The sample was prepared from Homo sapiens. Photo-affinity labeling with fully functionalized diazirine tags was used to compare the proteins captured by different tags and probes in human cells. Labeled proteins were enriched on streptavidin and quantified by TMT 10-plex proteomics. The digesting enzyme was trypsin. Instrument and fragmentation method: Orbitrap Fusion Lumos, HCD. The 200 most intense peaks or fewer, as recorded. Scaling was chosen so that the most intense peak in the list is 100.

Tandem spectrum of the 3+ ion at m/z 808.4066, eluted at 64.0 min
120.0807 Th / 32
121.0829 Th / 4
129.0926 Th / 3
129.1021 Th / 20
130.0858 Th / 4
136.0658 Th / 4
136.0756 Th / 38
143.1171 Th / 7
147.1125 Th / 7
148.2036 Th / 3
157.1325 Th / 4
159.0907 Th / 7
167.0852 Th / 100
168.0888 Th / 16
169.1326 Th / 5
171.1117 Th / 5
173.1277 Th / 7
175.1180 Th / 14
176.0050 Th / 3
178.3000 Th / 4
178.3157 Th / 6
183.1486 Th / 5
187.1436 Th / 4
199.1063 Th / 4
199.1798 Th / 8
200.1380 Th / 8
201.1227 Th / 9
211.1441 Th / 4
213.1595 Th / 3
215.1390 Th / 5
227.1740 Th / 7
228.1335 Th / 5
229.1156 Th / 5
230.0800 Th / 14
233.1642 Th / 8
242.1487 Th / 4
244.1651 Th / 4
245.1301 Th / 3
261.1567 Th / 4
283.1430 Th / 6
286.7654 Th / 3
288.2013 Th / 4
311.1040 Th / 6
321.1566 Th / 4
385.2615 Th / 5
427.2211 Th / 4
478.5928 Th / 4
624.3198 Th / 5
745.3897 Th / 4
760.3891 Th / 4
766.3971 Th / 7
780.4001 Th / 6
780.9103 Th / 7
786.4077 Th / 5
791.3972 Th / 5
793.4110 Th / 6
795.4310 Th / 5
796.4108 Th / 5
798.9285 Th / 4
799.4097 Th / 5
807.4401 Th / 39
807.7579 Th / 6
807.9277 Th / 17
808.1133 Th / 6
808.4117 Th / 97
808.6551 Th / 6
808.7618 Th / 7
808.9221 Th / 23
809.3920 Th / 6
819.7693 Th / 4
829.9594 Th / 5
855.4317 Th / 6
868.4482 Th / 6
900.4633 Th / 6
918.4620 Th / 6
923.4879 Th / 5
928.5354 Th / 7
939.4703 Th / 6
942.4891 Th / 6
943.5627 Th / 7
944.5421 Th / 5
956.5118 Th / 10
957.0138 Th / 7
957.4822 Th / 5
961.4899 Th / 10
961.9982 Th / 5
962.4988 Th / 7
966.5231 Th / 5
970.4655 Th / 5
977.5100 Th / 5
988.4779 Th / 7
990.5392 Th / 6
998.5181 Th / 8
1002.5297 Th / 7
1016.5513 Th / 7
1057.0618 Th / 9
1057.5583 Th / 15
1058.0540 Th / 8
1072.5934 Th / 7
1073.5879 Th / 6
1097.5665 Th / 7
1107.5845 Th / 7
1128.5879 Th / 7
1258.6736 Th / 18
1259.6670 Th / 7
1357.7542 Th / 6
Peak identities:
136.08  imm(Y)
159.09  imm(W)
175.12  y1
311.10  b2
808.41  precursor(3+)
829.96  y15(2+)
943.56  y9
956.51  y18(2+)
957.01  y18(2+) 13C
1057.06  y20(2+)
1057.56  y20(2+) 13C
1058.05  y20(2+) 13C2
1072.59  y10
1073.59  y10 13C
1258.67  y11
1259.67  y11 13C
1357.75  y12
Matches: {"YM(+15.99)NSGPVVAMVWEGLNVVKTGR": "90%"}
PTMs: oxidation on M2; Molecular formula: C107H171N29O31S2; Monoisotopic mass: 2422.2137 Da; Precursor error: -6.5 ppm; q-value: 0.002; Stretches of unproven order: Y1-M2, N3-S4, G5-V7, V8-M10, G14-G21